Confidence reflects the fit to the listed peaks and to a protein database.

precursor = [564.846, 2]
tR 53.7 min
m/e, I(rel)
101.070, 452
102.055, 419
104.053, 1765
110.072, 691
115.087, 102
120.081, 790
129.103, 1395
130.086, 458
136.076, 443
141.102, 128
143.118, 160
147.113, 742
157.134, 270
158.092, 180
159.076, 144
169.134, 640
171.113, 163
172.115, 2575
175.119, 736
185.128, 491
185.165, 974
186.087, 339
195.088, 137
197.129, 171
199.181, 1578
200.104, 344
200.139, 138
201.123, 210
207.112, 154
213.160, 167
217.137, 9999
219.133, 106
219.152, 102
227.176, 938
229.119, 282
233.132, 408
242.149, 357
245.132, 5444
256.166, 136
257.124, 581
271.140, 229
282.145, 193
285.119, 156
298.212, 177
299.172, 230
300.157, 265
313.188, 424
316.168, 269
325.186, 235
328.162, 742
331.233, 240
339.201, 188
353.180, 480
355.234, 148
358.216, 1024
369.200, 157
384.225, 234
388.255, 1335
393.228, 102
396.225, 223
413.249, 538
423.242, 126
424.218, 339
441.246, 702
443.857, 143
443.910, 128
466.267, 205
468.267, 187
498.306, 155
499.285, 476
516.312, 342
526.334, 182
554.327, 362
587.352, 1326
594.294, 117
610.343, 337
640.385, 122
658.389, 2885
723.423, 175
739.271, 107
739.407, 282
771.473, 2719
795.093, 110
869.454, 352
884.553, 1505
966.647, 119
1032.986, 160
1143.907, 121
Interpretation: MLILAAQGLAK - secure
Molecular formula: C51H93N13O13S | Bonds covered: 8 of 10 | Source protein: Glutamine-dependent NAD(+) synthetase (nadE, A0A0B7GZR1) | Protein positions: 324-334 | Neutral mass: 1127.677 Da
Marked peaks: 217.137 (a2); 245.132 (b2); 658.389 (y7); 771.473 (y8); 104.053 (M immonium); 199.181 (internal LI-CO); 884.553 (y9); 129.103 (y1-H2O); 388.255 (y4); 587.352 (y6); 358.216 (b3); 227.176 (internal LI); 147.113 (y1); 328.162 (internal AAQG); 257.124 (internal AQG); 185.128 (internal LA); 499.285 (y5-NH3); 130.086 (y1-NH3); 101.070 (Q immonium); 242.149 (internal GLA); 200.104 (internal AQ); 516.312 (y5); 186.087 (internal QG); 157.134 (internal LA-CO); 331.233 (y3); 384.225 (internal LAAQ); 299.172 (internal QGL); 271.140 (internal AAQ); 201.123 (y2-NH3); 158.092 (internal QG-CO); 298.212 (internal ILA); 723.423 (b7-H2O); 171.113 (internal GL); 143.118 (internal GL-CO); 200.139 (y2-H2O); 256.166 (internal LAA)

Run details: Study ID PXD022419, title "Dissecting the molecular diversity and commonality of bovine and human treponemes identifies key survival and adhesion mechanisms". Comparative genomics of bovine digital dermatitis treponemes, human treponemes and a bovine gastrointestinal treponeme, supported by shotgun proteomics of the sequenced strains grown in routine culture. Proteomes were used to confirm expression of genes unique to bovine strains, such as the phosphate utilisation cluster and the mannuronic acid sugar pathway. The sample: material: cell pellet. Cleaved with trypsin. Instrument = Q Exactive.